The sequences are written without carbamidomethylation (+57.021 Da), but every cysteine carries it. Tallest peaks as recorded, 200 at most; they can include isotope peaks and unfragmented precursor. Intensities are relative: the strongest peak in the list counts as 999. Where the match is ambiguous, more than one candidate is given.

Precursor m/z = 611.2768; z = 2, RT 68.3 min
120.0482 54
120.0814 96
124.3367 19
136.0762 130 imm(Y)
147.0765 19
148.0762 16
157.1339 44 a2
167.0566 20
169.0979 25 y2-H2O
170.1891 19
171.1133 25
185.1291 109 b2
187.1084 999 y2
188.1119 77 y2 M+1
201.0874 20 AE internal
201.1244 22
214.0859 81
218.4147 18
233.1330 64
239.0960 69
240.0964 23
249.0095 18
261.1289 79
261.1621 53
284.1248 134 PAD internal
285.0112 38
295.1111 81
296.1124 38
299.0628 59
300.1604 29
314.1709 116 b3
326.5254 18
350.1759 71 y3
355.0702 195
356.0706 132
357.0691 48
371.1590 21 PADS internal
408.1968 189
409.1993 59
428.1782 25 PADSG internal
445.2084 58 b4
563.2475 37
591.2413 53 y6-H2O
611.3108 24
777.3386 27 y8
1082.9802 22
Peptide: LAEMPADSGYPA
Estimated confidence: likely
Other candidates: none found

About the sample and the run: Organism: Marchantia polymorpha. The peptides come from proteins digested with trypsin. Instrument: Q Exactive (fragmentation by HCD).